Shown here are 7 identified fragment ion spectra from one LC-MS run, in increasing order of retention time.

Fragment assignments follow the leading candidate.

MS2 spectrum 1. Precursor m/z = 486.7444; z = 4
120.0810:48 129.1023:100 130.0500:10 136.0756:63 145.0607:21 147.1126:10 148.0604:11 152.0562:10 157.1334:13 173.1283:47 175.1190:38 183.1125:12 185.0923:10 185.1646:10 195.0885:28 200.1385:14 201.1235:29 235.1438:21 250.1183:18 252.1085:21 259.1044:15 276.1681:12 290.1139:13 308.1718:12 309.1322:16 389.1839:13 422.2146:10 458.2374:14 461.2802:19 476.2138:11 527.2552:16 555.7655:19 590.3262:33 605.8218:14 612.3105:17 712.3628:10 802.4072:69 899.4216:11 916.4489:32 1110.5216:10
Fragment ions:
  136.0756 Imm-Y
  145.0607 b2+
  173.1283 int. VT-CO
  175.1190 y1+
  183.1125 int. VT-H2O
  195.0885 int. GH
  201.1235 int. VT
  252.1085 int. HN
  259.1044 b3+
  276.1681 y2+
  308.1718 int. IGH
  309.1322 int. GHN
  422.2146 int. IGHN
  461.2802 y4+
  527.2552 y9++
  555.7655 y10++
  590.3262 y5+
  612.3105 y11++
  712.3628 y13++
  802.4072 y7+
  899.4216 y8-NH3+
  916.4489 y8+
  1110.5216 y10+
What it could be:
1) SGNYVTVIGHNPDEGKTR 99%

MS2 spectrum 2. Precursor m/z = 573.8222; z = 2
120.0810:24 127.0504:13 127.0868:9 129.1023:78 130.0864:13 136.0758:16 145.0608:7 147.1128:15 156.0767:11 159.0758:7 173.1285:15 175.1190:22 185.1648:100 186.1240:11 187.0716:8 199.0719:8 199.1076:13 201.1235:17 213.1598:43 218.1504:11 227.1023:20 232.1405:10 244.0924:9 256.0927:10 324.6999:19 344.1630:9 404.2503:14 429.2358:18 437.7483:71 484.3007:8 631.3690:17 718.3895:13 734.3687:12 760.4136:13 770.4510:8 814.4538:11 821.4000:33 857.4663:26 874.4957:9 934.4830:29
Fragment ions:
  129.1023 y1-H2O+
  130.0864 y1-NH3+
  147.1128 y1+
  185.1648 a2+
  201.1235 y2-NH3+
  213.1598 b2+
  218.1504 y2+
  404.2503 y4+
  734.3687 y7+
  821.4000 y8+
  934.4830 y9+
What it could be:
1) VILSSNESVAK 99%

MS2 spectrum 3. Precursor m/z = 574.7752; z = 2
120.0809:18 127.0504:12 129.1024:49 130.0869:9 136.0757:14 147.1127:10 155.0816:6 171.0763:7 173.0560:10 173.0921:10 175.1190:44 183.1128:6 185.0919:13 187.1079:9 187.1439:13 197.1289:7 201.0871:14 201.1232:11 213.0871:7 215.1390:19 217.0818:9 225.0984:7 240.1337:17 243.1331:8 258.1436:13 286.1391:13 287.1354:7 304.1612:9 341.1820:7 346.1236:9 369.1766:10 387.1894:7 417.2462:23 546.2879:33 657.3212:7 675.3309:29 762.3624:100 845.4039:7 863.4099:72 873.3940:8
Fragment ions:
  173.0560 b2+
  175.1190 y1+
  187.1439 int. LT-CO
  197.1289 int. LT-H2O
  215.1390 int. LT
  217.0818 int. SE
  243.1331 int. EL
  258.1436 a3+
  286.1391 b3+
  287.1354 y2-NH3+
  304.1612 y2+
  346.1236 int. SEE
  369.1766 b4-H2O+
  387.1894 b4+
  417.2462 y3+
  546.2879 y4+
  657.3212 y5-H2O+
  675.3309 y5+
  762.3624 y6+
  863.4099 y7+
What it could be:
1) GDLTSEELER 99%

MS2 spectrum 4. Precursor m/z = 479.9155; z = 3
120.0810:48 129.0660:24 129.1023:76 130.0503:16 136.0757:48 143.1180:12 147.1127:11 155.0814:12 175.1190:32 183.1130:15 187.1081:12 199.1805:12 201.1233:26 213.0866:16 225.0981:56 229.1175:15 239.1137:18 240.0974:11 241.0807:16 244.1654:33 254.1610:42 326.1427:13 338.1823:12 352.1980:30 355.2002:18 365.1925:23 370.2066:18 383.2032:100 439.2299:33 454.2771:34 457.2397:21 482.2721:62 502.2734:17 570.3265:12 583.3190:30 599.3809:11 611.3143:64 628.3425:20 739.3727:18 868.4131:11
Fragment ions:
  254.1610 b2+
  338.1823 int. LSH
  352.1980 y3-H2O+
  365.1925 b3-H2O+
  370.2066 y3+
  383.2032 b3+
  439.2299 y4-H2O+
  454.2771 a4+
  457.2397 y4+
  482.2721 b4+
  570.3265 y5+
  583.3190 a5+
  611.3143 b5+
  739.3727 b6+
  868.4131 b7+
What it could be:
1) RPEVEQELSHTL 99%

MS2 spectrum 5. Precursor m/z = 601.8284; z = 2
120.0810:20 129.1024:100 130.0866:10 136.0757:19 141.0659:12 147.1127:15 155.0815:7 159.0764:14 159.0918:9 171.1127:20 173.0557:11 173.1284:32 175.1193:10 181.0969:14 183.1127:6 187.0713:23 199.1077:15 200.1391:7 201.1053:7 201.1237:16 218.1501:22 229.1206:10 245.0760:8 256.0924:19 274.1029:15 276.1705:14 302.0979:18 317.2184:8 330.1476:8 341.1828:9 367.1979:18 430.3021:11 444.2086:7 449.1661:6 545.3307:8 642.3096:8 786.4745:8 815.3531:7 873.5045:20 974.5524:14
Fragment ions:
  129.1024 y1-H2O+
  130.0866 y1-NH3+
  147.1127 y1+
  200.1391 y2-H2O+
  201.1053 a2+
  201.1237 y2-NH3+
  218.1501 y2+
  317.2184 y3+
  330.1476 b3+
  430.3021 y4+
  545.3307 y5+
  786.4745 y8+
  873.5045 y9+
  974.5524 y10+
What it could be:
1) MPTSGAIDLVAK 99%

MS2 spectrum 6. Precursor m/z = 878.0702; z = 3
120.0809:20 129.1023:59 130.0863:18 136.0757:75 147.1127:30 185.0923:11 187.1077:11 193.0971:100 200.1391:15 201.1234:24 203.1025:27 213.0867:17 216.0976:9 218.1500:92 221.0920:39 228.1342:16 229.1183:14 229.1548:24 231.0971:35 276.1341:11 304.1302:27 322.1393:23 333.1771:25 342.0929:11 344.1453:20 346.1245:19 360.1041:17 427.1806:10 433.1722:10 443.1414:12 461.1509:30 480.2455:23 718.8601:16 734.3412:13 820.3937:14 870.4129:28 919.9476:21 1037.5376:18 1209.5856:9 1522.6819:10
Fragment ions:
  120.0809 Imm-F
  129.1023 y1-H2O+
  130.0863 y1-NH3+
  136.0757 Imm-Y
  147.1127 y1+
  187.1077 int. VS
  193.0971 a2+
  200.1391 y2-H2O+
  201.1234 y2-NH3+
  203.1025 int. TE-CO
  213.0867 int. TE-H2O
  218.1500 y2+
  221.0920 b2+
  228.1342 int. LN
  229.1183 int. DI
  231.0971 int. TE
  304.1302 b3-H2O+
  322.1393 b3+
  333.1771 y3+
  342.0929 int. EDD-H2O
  344.1453 int. DDI
  346.1245 int. TED
  360.1041 int. EDD
  433.1722 b4-H2O+
  461.1509 int. TEDD
  480.2455 y4+
  718.8601 y13++
  870.4129 y16++
  919.9476 y17++
  1037.5376 y9+
  1209.5856 y11+
What it could be:
1) GYTEDDIVSTDLNGDNRSSIFDAK 90%

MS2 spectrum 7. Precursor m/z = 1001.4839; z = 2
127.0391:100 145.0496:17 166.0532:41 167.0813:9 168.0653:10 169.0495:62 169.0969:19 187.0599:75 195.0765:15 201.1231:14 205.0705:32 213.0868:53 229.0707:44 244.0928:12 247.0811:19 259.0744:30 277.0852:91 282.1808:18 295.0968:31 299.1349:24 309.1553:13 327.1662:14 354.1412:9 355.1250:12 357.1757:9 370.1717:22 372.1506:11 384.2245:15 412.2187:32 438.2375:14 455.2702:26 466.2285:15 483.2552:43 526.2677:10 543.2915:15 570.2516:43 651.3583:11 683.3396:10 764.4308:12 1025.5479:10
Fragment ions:
  166.0532 y1+
  169.0969 b2+
  277.0852 y2-H2O+
  282.1808 int. LPA
  295.0968 y2+
  299.1349 int. PSN
  309.1553 int. PTQ-H2O
  327.1662 int. PTQ
  357.1757 int. QDI
  370.1717 b4+
  372.1506 int. QQD
  412.2187 int. PSNL
  466.2285 b5-NH3+
  483.2552 b5+
  543.2915 int. PAIFN
  570.2516 int. PTQQD
  683.3396 int. PTQQDI
  764.4308 b8+
  1025.5479 b10+
What it could be:
1) APSNLPAIFNPTQQDIEM(ox) 90%

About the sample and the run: Conditions of this sample: organism: Alternaria alternata; material: resting conidia. Enzymatic digestion was performed using trypsin. Acquisition instrument: Q Exactive.